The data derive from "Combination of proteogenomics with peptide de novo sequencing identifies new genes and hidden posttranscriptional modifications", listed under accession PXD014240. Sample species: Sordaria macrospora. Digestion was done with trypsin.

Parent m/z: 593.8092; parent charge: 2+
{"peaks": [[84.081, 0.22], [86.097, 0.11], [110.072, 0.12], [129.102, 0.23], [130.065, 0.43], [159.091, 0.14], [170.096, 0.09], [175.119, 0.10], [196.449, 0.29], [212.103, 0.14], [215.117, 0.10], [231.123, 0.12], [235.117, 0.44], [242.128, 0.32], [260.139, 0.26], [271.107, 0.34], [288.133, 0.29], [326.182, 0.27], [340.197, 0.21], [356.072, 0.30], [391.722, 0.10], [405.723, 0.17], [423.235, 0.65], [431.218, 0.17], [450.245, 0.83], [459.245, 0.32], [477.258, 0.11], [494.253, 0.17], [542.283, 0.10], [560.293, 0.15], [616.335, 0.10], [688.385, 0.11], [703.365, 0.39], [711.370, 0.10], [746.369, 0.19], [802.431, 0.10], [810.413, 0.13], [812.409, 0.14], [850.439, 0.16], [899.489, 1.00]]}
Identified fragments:
  84.081 K-NH3 immonium
  110.072 H immonium
  159.091 W immonium
  212.103 internal-PN
  235.117 internal-HP
  260.139 a2
  288.133 b2
  326.182 y3
  340.197 internal-PNK
  423.235 y4
  431.218 b7++
  450.245 y8++
  477.258 internal-PNKH
  560.293 y5
  688.385 y6
  711.370 internal-PNKHPH
  746.369 b6-H2O
  802.431 y7
  899.489 y8
Peptide call: WTPNKHPHVA (prob. 0.99)
Modifications: none; Formula: C55H79N17O13; Calculated mass: 1185.6043 Da; Precursor error: -0.4 ppm; Intensity explained: 57%; From protein: NADH-cytochrome b5 reductase (SMACR_03076, A0A8S8ZR34); Protein's organism: Sordaria macrospora; Neutral mass: 1185.604 Da; Cleavage: one end was not made by the enzyme